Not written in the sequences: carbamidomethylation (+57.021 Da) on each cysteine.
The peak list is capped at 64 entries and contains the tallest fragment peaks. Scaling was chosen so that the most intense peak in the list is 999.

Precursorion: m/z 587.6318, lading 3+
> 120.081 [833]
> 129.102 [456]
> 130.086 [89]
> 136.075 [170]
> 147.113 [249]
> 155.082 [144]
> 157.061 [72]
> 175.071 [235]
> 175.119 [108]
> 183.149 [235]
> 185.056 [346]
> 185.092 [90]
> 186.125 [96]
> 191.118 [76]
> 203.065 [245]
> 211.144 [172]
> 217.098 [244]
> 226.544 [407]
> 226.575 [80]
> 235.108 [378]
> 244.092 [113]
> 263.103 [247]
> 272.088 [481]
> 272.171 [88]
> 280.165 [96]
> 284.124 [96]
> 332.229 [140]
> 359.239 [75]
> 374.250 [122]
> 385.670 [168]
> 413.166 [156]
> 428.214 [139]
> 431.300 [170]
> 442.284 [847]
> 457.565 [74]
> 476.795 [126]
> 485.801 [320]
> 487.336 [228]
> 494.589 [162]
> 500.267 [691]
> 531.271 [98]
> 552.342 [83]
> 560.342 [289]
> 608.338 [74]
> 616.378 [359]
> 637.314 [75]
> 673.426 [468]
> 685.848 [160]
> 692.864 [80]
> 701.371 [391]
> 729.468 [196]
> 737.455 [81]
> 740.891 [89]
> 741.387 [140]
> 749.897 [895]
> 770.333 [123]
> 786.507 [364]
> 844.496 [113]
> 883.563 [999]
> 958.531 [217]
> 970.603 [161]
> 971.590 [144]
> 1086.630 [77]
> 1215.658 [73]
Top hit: FDPGEEKNDLELARK (prob. 99%)
Chemical formula: C76H121N21O27 | Error: -0.3 ppm | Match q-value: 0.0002 | Neutral mass: 1759.874 Da | Order not fixed by the main ion series: F1-D2, G4-E5, A13-R14
Fragment assignments:
147.113: y1
374.250: y3
487.336: y4
616.378: y5
729.468: y6
844.496: y7
958.531: y8
1086.630: y9
608.338: y10 2+
701.371: y12 2+
749.897: y13 2+
500.267: y13 3+
263.103: b2
129.102: y1-H2O
130.086: y1-NH3
692.864: y12-NH3 2+
740.891: y13-H2O 2+
741.387: y13-NH3 2+
235.108: a2
284.124: PGE internal
413.166: PGEE internal
120.081: imm(F)

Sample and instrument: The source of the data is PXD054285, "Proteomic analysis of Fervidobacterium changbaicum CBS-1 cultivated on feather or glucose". The sample was taken from Fervidobacterium changbaicum. Digestion was done with trypsin. For these measurements the instrument was Orbitrap Exploris 480.